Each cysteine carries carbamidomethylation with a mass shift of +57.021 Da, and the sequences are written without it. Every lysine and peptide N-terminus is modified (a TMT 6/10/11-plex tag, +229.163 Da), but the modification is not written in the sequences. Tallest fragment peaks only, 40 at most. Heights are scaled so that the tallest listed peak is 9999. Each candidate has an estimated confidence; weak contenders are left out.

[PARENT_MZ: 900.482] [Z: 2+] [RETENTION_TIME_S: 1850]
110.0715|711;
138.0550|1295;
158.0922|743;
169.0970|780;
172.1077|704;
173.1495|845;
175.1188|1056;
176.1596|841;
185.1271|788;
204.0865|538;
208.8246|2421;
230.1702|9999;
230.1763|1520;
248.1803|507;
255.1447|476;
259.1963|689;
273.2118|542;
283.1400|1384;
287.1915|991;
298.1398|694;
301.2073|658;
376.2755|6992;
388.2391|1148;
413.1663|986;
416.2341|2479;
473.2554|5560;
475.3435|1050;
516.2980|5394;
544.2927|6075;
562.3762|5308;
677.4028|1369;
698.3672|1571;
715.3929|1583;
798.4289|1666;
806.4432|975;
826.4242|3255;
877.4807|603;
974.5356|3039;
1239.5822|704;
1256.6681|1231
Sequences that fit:
- GEGAPGQPAEDSVK - secure, 99%
Modified residues: only the fixed ones | Chemical formula: C71[13C]8H128N18[15N]2O27 | Theoretical neutral mass: 1798.9467 Da | Explained intensity: 80% | Measured neutral mass: 1798.949 Da | Stretches of unproven order: P5-G6
Marked peaks: 169.0970 is int AP | 230.1702 is whole tag | 259.1963 is a1 | 283.1400 is int PGQ | 287.1915 is b1 | 298.1398 is int PAE | 376.2755 is y1 | 388.2391 is a2 | 413.1663 is int PAED | 416.2341 is b2 | 473.2554 is b3 | 475.3435 is y2 | 516.2980 is a4 | 544.2927 is b4 | 562.3762 is y3 | 677.4028 is y4 | 698.3672 is b6 | 798.4289 is a7 | 806.4432 is y5 | 826.4242 is b7 | 877.4807 is y6 | 974.5356 is y7 | 1256.6681 is y10

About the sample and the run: The sample was prepared from Homo sapiens. The sample: run type: fraction series; material: cells; fraction: 1. Protease used: trypsin. These are HCD spectra acquired on Q Exactive HF.